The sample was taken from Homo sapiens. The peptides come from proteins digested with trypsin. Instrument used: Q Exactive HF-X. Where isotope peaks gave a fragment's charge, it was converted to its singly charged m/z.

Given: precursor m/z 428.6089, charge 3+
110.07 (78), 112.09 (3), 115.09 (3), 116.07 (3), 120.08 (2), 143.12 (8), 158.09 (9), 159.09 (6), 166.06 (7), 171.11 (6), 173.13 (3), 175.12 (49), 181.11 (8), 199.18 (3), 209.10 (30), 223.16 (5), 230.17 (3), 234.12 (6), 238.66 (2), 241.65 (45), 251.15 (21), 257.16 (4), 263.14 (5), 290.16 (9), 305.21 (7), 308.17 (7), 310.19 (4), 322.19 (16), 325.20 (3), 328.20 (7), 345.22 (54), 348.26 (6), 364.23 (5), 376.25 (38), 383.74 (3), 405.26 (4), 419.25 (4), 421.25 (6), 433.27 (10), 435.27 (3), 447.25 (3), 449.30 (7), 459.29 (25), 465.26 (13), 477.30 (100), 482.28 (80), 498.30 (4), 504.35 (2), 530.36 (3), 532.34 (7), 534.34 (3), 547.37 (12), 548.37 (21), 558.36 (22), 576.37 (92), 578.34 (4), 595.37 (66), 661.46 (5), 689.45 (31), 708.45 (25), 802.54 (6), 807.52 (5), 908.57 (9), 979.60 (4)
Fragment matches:
* 175.12 = y1
* 345.22 = y3
* 482.28 = y4
* 241.65 = y4(2+)
* 595.37 = y5
* 708.45 = y6
* 807.52 = y7
* 908.57 = y8
* 376.25 = b1
* 477.30 = b2
* 576.37 = b3
* 689.45 = b4
* 802.54 = b5
* 158.09 = y1-NH3
* 257.16 = y2-NH3
* 328.20 = y3-NH3
* 465.26 = y4-NH3
* 578.34 = y5-NH3
* 459.29 = b2-H2O
* 558.36 = b3-H2O
* 348.26 = a1
* 449.30 = a2
* 548.37 = a3
* 661.46 = a4
* 143.12 = internal-AV-CO
* 171.11 = internal-AV
* 181.11 = internal-HA-CO
* 209.10 = internal-HA
* 223.16 = internal-LH-CO
* 251.15 = internal-LH
* 308.17 = internal-HAV
* 322.19 = internal-LHA
* 364.23 = internal-ILH
* 435.27 = internal-ILHA
* 110.07 = immonium H
* 112.09 = immonium R-NH3
* 305.21 = tag ion
Best match: (+304.21)-ATVILHAVR
Certainty: near certain
Mods: a TMTpro tag on the N-terminus; Chemical formula: C52[13C]7H103N15[15N]2O14; Error: +0.2 ppm; Intensity explained: 88%; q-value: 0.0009; From protein: Protein unc-45 homolog B (UNC45B, Q8IWX7); Residues: 214-222; Species: Homo sapiens; Precursor neutral mass: 1282.805 Da; Order not fixed by the main ion series: A7-V8